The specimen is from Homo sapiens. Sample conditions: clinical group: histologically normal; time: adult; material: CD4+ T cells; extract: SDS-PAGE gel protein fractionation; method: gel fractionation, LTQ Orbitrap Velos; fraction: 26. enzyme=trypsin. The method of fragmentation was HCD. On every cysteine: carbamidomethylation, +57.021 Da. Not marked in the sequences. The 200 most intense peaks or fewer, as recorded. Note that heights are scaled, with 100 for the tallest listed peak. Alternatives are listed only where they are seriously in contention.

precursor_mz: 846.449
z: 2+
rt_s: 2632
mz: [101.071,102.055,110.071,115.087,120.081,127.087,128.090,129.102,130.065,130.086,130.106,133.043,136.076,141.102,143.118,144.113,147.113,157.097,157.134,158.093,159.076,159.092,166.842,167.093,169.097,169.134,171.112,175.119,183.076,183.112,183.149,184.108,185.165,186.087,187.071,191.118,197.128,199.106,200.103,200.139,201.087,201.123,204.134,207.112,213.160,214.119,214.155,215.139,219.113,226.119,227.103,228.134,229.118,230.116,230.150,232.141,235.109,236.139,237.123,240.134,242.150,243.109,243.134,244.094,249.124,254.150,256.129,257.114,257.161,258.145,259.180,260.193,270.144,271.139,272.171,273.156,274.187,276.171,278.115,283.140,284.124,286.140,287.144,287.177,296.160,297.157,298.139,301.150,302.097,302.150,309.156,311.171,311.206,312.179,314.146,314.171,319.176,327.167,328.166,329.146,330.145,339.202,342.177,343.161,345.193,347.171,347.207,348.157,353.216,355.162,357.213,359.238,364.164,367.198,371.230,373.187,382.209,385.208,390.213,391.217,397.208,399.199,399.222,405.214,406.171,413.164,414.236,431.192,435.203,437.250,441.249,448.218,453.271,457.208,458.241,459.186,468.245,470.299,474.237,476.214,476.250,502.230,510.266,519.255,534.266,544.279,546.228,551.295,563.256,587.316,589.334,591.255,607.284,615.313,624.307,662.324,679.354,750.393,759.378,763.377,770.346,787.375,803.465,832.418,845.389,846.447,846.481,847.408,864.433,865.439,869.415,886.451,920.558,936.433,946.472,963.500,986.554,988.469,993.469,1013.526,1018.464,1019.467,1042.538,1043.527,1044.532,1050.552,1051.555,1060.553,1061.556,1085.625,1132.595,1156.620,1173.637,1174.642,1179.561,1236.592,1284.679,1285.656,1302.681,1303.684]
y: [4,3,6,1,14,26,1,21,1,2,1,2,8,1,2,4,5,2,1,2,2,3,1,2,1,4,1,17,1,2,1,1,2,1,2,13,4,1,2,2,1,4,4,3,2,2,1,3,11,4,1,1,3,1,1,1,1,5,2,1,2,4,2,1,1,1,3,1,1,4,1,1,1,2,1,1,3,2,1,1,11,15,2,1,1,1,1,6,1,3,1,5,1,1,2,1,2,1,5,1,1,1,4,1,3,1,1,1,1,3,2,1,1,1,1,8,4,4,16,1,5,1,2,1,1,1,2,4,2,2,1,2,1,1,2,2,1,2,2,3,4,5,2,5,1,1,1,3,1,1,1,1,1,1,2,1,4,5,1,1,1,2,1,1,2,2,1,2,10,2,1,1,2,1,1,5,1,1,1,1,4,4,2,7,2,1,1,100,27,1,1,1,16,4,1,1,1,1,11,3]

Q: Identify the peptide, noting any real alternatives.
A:
#1 [+43.0058]-AFKELPVNAQNYVR - 0.95

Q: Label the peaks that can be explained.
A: {"1060.553": "y9", "1061.556": "y9 isotope", "175.119": "y1", "390.213": "b3", "1173.637": "y10", "120.081": "F immonium", "1302.681": "y11", "864.433": "y7", "373.187": "b3-NH3", "136.076": "Y immonium", "1043.527": "y9-NH3", "963.500": "y8", "750.393": "y6", "311.171": "internal PVN", "502.230": "b4-NH3", "519.255": "b4", "101.071": "Q immonium", "679.354": "y5", "258.145": "internal KE", "1174.642": "y10 isotope", "243.109": "internal QN", "197.128": "internal PV", "169.134": "internal PV-CO", "382.209": "internal PVNA", "102.055": "E immonium", "551.295": "y4", "1303.684": "y11 isotope", "215.139": "internal EL-CO", "274.187": "y2", "243.134": "internal EL", "214.119": "internal VN", "510.266": "internal PVNAQ", "200.103": "internal AQ", "276.171": "internal FK", "865.439": "y7 isotope", "314.146": "internal NAQ", "624.307": "internal PVNAQN", "158.093": "y1-NH3", "1044.532": "y9-NH3 isotope", "846.447": "prec++", "437.250": "y3", "1284.679": "y11-H2O", "534.266": "y4-NH3", "353.216": "internal KEL-H2O", "1285.656": "y11-NH3", "186.087": "internal NA", "257.161": "y2-NH3", "240.134": "internal KE-H2O", "946.472": "y8-NH3", "615.313": "b5-NH3", "1156.620": "y10-NH3", "405.214": "internal FKE", "371.230": "internal KEL", "662.324": "y5-NH3", "230.150": "internal KE-CO", "278.115": "internal NY", "391.217": "b3 isotope", "406.171": "internal QNY"}

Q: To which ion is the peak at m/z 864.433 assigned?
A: The m/z 864.433 peak is y7, meaning the last 7 residues (NAQNYVR), charge 1+.

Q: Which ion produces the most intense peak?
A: m/z 1060.553 is y9: the last 9 residues (PVNAQNYVR), charge 1+.

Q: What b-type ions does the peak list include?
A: b3 and b4.

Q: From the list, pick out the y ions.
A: y1, y2, y3, y4, y5, y6, y7, y8, y9, y10 and y11.